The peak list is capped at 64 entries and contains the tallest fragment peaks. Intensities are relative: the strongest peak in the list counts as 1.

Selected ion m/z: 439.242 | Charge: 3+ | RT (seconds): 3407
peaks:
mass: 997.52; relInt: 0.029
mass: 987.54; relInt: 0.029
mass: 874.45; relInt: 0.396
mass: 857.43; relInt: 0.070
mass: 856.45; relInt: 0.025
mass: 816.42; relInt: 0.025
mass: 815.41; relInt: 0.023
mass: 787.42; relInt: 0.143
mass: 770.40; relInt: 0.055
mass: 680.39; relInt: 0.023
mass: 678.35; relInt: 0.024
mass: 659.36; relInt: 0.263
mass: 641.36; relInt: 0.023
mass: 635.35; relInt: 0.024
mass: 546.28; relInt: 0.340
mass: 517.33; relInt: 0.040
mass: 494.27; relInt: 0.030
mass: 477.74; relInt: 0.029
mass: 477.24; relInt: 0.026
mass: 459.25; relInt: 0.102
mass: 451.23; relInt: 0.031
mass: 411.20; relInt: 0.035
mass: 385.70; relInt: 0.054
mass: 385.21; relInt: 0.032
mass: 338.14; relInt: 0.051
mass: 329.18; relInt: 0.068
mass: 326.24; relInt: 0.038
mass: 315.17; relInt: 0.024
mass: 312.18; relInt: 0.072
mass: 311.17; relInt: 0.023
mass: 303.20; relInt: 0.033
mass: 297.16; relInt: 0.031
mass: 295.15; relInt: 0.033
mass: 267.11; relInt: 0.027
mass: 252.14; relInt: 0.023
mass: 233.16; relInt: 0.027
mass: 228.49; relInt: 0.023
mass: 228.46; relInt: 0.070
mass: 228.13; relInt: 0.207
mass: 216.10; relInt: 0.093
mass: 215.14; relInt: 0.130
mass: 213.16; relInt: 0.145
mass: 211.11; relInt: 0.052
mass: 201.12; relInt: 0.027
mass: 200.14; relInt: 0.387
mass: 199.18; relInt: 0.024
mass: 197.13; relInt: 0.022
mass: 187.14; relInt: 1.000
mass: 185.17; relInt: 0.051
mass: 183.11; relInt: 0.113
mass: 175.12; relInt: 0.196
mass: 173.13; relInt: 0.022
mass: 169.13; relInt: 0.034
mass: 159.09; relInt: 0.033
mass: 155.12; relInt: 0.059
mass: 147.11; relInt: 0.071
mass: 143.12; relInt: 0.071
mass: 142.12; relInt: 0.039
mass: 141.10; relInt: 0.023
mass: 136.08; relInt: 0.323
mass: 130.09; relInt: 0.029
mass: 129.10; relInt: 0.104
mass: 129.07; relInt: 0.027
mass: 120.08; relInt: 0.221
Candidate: TLNLSQLSFHR
Match probability: 0.99
Could also be: n/a
Molecular formula: C58H94N18O17; Calculated mass: 1314.7044 Da; Bonds covered: 9 of 10; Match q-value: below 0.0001; Source protein: Non-receptor tyrosine-protein kinase TYK2 (TYK2, P29597); Residues: 573-583; Measured neutral mass: 1314.704 Da
Peak labels: a2 187.14; y7 874.45; int LN-28 200.14; y4 546.28; y5 659.36; Imm-F 120.08; int LN 228.13; y1 175.12; y6 787.42; b2 215.14; int LS-18 183.11; y3 459.25; int SQ 216.10; y2 312.18; y7-17 857.43; b3 329.18; y6-17 770.40; y6-17^2 385.70; y2-17 295.15; y6-18^2 385.21; int NLS-18 297.16; y8^2 494.27; y8 987.54; int LS 201.12; y7-18 856.45; int NLS 315.17; y5-18 641.36; b3-18 311.17; b2-18 197.13; int LS-28 173.13

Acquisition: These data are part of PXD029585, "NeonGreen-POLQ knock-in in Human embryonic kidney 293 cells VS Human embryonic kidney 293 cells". The sample derives from Homo sapiens. Experimental condition: strain: HEK-293T; material: nuclear extract; extract: mNeonGreen-Trap immunoprecipitation. Enzymatic digestion was performed using trypsin. These are HCD spectra acquired on Orbitrap Exploris 480.